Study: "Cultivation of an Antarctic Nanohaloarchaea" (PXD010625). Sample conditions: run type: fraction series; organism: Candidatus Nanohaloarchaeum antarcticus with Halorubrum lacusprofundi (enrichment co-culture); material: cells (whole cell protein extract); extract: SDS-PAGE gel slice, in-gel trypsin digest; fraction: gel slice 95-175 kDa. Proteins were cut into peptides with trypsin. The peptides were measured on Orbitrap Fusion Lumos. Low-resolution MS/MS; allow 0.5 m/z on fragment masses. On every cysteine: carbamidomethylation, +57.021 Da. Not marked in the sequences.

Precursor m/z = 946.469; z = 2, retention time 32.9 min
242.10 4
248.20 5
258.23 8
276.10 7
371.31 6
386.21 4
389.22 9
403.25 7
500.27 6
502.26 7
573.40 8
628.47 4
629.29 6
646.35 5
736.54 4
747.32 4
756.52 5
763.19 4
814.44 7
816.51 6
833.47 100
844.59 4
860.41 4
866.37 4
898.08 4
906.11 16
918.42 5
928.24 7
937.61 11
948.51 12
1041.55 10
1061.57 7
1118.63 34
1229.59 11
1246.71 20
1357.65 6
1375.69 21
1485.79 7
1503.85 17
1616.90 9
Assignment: QFLQEQGLDPYAVNNR (0.99)
Mods: none
Theoretical neutral mass: 1890.9224 Da
Intensity explained: 87%
Bonds covered: 12 of 15
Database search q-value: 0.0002
Assigned peaks:
y3+ 403.25
y4+ 502.26
y5+ 573.40
y6+ 736.54
y7+ 833.47
y8+ 948.51
y9+ 1061.57
y10+ 1118.63
y11+ 1246.71
y12+ 1375.69
y13+ 1503.85
y14+ 1616.90
b2+ 276.10
b3+ 389.22
b5+ 646.35
y3-NH3+ 386.21
y7-NH3+ 816.51
y11-NH3+ 1229.59
y12-H2O+ 1357.65
y13-H2O+ 1485.79
b2-H2O+ 258.23
b3-H2O+ 371.31
b4-NH3+ 500.27
b5-H2O+ 628.47
b5-NH3+ 629.29
b6-H2O+ 756.52
b7-NH3+ 814.44
b9-H2O+ 1041.55
a2+ 248.20
precursor-H2O++ 937.61